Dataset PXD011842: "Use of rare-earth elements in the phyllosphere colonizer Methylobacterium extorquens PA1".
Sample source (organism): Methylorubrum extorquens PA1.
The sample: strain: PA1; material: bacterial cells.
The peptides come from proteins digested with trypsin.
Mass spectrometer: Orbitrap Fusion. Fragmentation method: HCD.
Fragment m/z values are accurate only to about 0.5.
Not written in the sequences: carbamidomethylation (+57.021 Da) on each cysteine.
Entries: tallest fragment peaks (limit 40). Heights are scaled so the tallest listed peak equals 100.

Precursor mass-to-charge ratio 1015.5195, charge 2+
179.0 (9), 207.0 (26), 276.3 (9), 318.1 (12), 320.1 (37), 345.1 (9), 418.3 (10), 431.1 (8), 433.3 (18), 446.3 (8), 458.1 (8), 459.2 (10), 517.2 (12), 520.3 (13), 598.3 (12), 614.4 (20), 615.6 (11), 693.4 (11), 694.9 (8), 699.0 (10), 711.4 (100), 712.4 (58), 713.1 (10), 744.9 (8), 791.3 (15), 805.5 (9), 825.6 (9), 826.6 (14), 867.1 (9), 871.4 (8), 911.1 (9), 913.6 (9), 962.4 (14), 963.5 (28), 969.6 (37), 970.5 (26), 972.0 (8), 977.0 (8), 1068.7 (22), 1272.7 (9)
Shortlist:
1. (carb)-YLLSNTQVVGSNPPPGSTR (fairly high)
Theoretical neutral mass: 2029.0229 Da
Bonds covered: 12 of 18
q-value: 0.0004
Residues whose order the peaks leave open: T6-V8, G10-S11, P15-S17, T18-R19
Assigned peaks: 276.3 y2; 517.2 y5; 614.4 y6; 711.4 y7; 825.6 y8; 969.6 y10; 1068.7 y11; 699.0 y14++; 207.0 b1; 320.1 b2; 433.3 b3; 520.3 b4; 962.4 b8; 345.1 y3-H2O; 693.4 y7-H2O; 179.0 a1; 615.6 y6 M+1; 712.4 y7 M+1; 970.5 y10 M+1